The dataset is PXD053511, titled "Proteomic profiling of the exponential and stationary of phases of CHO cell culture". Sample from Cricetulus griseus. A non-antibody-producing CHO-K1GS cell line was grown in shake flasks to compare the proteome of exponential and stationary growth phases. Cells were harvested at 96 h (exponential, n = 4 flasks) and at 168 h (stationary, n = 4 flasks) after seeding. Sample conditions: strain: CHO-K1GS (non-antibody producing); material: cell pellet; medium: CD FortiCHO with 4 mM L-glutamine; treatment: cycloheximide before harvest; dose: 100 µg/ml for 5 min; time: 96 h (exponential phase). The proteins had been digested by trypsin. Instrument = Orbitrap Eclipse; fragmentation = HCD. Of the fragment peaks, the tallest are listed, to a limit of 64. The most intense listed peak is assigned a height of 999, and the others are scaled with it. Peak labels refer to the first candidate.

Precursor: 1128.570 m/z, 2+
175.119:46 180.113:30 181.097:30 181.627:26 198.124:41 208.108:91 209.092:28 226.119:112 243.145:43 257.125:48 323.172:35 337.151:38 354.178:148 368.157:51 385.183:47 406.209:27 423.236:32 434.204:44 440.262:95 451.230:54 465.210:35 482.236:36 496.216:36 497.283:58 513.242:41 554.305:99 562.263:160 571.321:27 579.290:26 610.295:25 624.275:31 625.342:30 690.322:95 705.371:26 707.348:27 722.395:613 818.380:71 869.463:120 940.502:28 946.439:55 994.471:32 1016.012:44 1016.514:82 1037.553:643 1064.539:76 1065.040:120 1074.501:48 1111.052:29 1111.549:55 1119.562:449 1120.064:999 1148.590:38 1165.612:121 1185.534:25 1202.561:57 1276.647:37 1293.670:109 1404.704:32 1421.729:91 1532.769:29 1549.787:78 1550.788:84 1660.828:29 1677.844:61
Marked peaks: 175.119: y1+ | 440.262: y4+ | 497.283: y5+ | 554.305: y6+ | 625.342: y7+ | 722.395: y8+ | 869.463: y9+ | 940.502: y10+ | 1037.553: y11+ | 1165.612: y12+ | 1293.670: y13+ | 1421.729: y14+ | 1549.787: y15+ | 1677.844: y16+ | 1016.012: y19++ | 1064.539: y20++ | 226.119: b2+ | 323.172: b3+ | 451.230: b4+ | 579.290: b5+ | 707.348: b6+ | 423.236: y4-NH3+ | 705.371: y8-NH3+ | 1148.590: y12-NH3+ | 1276.647: y13-NH3+ | 1404.704: y14-NH3+ | 1532.769: y15-NH3+ | 1660.828: y16-NH3+ | 208.108: b2-H2O+ | 209.092: b2-NH3+ | 434.204: b4-NH3+ | 562.263: b5-NH3+ | 690.322: b6-NH3+ | 818.380: b7-NH3+ | 946.439: b8-NH3+ | 1074.501: b9-NH3+ | 1202.561: b10-NH3+ | 198.124: a2+ | 1119.562: prec-H2O++ | 1120.064: prec-NH3++ | 257.125: int. QQ | 354.178: int. PQQ | 385.183: int. QQQ | 482.236: int. PQQQ | 513.242: int. QQQQ | 610.295: int. PQQQQ | 1016.514: y19++ 13C | 1065.040: y20++ 13C | 1550.788: y15+ 13C
Sequence: QPPQQQQQQQPAFPAGGPPAR (confident)
PTMs: none
Formula: C98H150N32O30
Matched intensity: 92%
Backbone bonds with an ion: 18 of 20
Order taken from the database: P18-A20